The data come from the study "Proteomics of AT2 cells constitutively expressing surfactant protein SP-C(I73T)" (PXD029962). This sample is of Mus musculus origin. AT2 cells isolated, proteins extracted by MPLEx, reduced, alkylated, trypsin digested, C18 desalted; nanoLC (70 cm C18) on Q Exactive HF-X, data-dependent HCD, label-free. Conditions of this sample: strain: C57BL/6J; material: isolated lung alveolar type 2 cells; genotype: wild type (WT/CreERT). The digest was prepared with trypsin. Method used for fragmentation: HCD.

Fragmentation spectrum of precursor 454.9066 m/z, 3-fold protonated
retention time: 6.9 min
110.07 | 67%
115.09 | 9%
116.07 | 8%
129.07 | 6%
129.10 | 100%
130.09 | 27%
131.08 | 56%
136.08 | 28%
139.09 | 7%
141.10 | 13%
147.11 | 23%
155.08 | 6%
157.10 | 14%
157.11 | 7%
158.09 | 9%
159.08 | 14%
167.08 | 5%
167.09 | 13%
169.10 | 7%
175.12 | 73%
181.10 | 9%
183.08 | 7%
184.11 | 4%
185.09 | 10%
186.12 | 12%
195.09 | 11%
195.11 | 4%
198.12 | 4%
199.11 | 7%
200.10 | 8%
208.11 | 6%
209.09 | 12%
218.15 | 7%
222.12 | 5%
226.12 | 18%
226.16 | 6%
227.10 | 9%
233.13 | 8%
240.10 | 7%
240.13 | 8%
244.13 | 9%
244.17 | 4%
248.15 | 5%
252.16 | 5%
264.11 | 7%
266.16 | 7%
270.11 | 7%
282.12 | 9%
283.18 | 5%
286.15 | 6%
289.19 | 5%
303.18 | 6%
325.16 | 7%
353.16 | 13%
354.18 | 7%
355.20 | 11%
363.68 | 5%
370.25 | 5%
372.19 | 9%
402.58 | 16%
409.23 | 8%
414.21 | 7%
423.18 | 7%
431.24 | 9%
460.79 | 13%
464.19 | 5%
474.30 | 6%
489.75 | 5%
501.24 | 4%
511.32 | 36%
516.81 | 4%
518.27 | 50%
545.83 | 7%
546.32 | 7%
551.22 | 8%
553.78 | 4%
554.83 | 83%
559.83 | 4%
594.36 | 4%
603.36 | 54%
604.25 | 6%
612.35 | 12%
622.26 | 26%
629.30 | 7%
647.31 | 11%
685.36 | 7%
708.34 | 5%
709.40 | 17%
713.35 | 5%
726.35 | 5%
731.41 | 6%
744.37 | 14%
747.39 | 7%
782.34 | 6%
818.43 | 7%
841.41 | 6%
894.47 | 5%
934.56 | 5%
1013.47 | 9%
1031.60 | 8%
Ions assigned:
| m/z | ion |
|---|---|
| 147.11 | y1 +K |
| 218.15 | y2 +A |
| 289.19 | y3 +A |
| 474.30 | y4 +K[Carbamidomethyl] |
| 731.41 | y6 +EQ |
| 894.47 | y7 +Y |
| 244.13 | b2 +DK |
| 372.19 | b3 +Q |
| 129.10 | y1-H2O |
| 130.09 | y1-NH3 |
| 226.12 | b2-H2O |
| 227.10 | b2-NH3 |
| 354.18 | b3-H2O |
| 136.08 | Y immonium |
Top hit: DKQPYEQK[Carbamidomethyl]AAK [0.40]